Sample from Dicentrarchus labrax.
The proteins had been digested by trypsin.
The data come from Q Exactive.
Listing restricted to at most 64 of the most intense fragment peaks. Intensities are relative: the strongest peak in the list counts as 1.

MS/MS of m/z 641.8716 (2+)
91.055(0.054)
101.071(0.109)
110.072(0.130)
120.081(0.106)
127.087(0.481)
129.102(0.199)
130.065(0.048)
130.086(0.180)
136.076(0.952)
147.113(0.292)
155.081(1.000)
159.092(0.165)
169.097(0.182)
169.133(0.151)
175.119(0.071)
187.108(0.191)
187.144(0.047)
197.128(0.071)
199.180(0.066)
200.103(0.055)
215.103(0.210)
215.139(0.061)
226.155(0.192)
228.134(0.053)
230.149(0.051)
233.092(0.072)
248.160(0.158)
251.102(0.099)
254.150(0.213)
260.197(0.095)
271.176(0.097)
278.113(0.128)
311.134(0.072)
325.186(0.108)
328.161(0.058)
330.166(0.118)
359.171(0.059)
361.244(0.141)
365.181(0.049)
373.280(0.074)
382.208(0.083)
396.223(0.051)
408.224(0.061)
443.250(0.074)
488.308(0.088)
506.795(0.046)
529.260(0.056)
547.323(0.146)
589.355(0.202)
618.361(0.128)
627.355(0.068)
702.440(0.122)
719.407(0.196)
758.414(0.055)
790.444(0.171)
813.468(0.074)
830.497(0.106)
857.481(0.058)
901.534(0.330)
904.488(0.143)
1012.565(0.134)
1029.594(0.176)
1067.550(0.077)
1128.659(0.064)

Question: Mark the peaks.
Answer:
m/z 147.113: y1
m/z 260.197: y2
m/z 373.280: y3
m/z 488.308: y4
m/z 589.355: y5
m/z 702.440: y6
m/z 830.497: y7
m/z 901.534: y8
m/z 1029.594: y9
m/z 1128.659: y10
m/z 155.081: b2
m/z 254.150: b3
m/z 382.208: b4
m/z 129.102: y1-H2O
m/z 130.086: y1-NH3
m/z 813.468: y7-NH3
m/z 1012.565: y9-NH3
m/z 365.181: b4-NH3
m/z 127.087: a2
m/z 226.155: a3
m/z 169.133: internal PV-CO
m/z 187.144: internal IT-CO
m/z 197.128: internal PV
m/z 200.103: internal QA
m/z 215.139: internal IT
m/z 228.134: internal VQ
m/z 325.186: internal PVQ
m/z 328.161: internal QAQ
m/z 330.166: internal ITD
m/z 396.223: internal PVQA
m/z 443.250: internal ITDL
m/z 101.071: imm Q

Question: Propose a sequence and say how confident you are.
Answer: GPVQAQITDLIK (99%)
Probable second peptide in the scan: VDYNATAWLTK (2+), giving b2 215.103, y2 248.160, y3 361.244, y4 547.323, y5 618.361, y6 719.407, y7 790.444, y8 904.488, y9 1067.550